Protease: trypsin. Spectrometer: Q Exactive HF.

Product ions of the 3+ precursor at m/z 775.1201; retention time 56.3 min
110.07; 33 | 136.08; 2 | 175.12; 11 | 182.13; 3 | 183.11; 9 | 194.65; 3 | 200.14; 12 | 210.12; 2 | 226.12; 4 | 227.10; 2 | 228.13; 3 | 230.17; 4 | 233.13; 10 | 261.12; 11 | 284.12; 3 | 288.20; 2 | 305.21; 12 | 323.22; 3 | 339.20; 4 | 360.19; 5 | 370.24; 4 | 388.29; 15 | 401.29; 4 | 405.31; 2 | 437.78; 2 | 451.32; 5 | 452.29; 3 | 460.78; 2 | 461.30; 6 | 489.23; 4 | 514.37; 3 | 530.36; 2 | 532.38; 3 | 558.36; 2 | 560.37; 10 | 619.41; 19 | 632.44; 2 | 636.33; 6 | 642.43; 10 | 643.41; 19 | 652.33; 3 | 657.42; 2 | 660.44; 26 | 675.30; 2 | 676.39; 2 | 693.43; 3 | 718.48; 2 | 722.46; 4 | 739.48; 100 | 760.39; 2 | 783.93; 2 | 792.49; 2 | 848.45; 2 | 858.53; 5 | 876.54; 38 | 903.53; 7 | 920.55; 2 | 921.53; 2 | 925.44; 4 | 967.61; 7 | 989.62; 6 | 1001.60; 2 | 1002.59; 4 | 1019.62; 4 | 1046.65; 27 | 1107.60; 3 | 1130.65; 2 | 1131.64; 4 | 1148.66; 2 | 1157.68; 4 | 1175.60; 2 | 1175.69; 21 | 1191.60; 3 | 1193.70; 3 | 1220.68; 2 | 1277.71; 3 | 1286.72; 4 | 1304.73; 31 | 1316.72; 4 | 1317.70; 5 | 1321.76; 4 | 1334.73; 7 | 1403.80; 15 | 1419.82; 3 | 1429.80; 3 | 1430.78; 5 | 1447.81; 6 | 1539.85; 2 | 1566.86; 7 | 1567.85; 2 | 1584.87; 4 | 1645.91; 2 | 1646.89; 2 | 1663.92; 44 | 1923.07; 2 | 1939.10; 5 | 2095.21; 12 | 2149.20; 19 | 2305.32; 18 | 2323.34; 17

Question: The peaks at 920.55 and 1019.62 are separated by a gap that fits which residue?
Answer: The distance between the peaks is 99.07, which fits the residue mass of valine (V), 99.07.

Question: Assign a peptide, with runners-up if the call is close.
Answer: {"QVK(tmtpro)PYVEEGLHPQIIIR": 0.99}

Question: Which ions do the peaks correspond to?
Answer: 175.12 [y(1)], 288.20 [y(2)], 401.29 [y(3)], 514.37 [y(4)], 642.43 [y(5)], 739.48 [y(6)], 370.24 [y(6)++], 876.54 [y(7)], 989.62 [y(8)], 1046.65 [y(9)], 1175.69 [y(10)], 1304.73 [y(11)], 1403.80 [y(12)], 1566.86 [y(13)], 783.93 [y(13)++], 1663.92 [y(14)], 228.13 [b(2)], 660.44 [b(3)], 920.55 [b(5)], 460.78 [b(5)++], 1019.62 [b(6)], 1148.66 [b(7)], 1277.71 [b(8)], 1334.73 [b(9)], 1447.81 [b(10)], 1584.87 [b(11)], 1923.07 [b(14)], 722.46 [y(6)-NH3], 1157.68 [y(10)-H2O], 1286.72 [y(11)-H2O], 1645.91 [y(14)-H2O], 1646.89 [y(14)-NH3], 210.12 [b(2)-H2O], 643.41 [b(3)-NH3], 903.53 [b(5)-NH3], 1001.60 [b(6)-H2O], 1002.59 [b(6)-NH3], 1130.65 [b(7)-H2O], 1131.64 [b(7)-NH3], 1316.72 [b(9)-H2O], 1317.70 [b(9)-NH3], 1429.80 [b(10)-H2O], 1430.78 [b(10)-NH3], 1567.85 [b(11)-NH3], 200.14 [a(2)], 632.44 [a(3)], 1419.82 [a(10)], 2323.34 [precursor], 226.12 [int PQ], 233.13 [int PY-CO], 261.12 [int PY], 339.20 [int PQI], 360.19 [int PYV], 452.29 [int PQII], 489.23 [int PYVE], 530.36 [int K(tmtpro)P], 532.38 [int VK(tmtpro)], 675.30 [int PYVEEG], 693.43 [int K(tmtpro)PY], 792.49 [int VK(tmtpro)PY], 110.07 [H immonium], 136.08 [Y immonium], 305.21 [whole tag]

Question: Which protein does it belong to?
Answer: T-complex protein 1 subunit eta (Cct7, A0A8I6AR12), residues 107 to 123 (shared; other genes: 2).

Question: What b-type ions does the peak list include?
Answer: b2, b3, b5, b6, b7, b8, b9, b10, b11 and b14.

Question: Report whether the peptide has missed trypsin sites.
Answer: No.

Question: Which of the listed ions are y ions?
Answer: y1, y2, y3, y4, y5, y6, y7, y8, y9, y10, y11, y12, y13 and y14.